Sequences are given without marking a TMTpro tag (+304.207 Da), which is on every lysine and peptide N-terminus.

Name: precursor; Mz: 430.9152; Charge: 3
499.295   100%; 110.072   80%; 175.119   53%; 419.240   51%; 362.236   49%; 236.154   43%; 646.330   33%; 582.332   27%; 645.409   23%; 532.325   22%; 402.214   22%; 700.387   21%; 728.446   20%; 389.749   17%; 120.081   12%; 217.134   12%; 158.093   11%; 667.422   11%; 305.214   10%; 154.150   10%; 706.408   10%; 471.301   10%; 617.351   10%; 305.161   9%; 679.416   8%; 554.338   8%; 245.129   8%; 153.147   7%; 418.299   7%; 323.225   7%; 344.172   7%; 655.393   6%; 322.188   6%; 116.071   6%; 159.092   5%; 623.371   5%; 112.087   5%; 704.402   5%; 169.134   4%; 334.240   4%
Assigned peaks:
175.119 y1 +R
322.188 y2 +F
419.240 y3 +P
532.325 y4 +L
645.409 y5 +L
362.236 b1 +G
499.295 b2 +H
646.330 b3 +M[Oxidation]
158.093 y1-NH3
305.161 y2-NH3
402.214 y3-NH3
728.446 y6-CH4SO
582.332 b3-CH4SO
334.240 a1
471.301 a2
217.134 internal PF-CO
245.129 internal PF
110.072 Imm-H
112.087 Imm-R-NH3
120.081 Imm-F
305.214 tag ion
Candidate: GHM[Oxidation]LLPFR, very strong, 99%
PTMs: oxidation on M3; Elemental formula: C53[13C]7H96N14[15N]2O13S; Monoisotopic mass: 1289.7239 Da; Matched intensity: 74%; From protein: Epimerase family protein SDR39U1 (SDR39U1, Q9NRG7); Location: 169-176; Precursor neutral mass: 1289.724 Da; Cleavage: one end was not made by the enzyme

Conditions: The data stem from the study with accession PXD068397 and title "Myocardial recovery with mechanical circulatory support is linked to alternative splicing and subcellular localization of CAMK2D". organism=Homo sapiens. Digestion: trypsin. Mass spectrometer: Q Exactive HF-X. Where isotope peaks gave a fragment's charge, it was converted to its singly charged m/z.